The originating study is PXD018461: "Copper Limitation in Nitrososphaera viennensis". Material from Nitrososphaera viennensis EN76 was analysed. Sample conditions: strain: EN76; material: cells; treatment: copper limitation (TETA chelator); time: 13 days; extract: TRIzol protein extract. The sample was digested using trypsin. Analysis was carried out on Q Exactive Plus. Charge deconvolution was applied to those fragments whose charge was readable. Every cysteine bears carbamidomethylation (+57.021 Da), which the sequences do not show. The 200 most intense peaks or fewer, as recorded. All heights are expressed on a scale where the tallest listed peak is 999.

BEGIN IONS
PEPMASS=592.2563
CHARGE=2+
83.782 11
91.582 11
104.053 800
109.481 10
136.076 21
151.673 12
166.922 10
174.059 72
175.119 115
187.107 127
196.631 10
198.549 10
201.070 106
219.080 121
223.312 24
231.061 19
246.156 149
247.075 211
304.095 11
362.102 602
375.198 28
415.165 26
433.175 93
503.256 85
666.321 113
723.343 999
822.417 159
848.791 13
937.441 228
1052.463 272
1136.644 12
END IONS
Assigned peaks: 175.119 is y1 +R, 246.156 is y2 +A, 375.198 is y3 +E, 503.256 is y4 +Q, 666.321 is y5 +Y, 723.343 is y6 +G, 822.417 is y7 +V, 937.441 is y8 +D, 1052.463 is y9 +D, 247.075 is b2 +MD, 362.102 is b3 +D, 219.080 is a2, 231.061 is int DD, 104.053 is imm. M, 136.076 is imm. Y
Shortlist:
* MDDVGYQEAR (confidence 0.99)
Formula: C48H74N14O19S | Precursor error: +0.4 ppm | Explained intensity: 88% | Cleavages seen: 9 of 9 | From protein: Elongation factor 1-alpha (ef1a, A0A060HQ54) | Protein's organism: Nitrososphaera viennensis | Measured neutral mass: 1182.498 Da | Order not fixed by the main ion series: none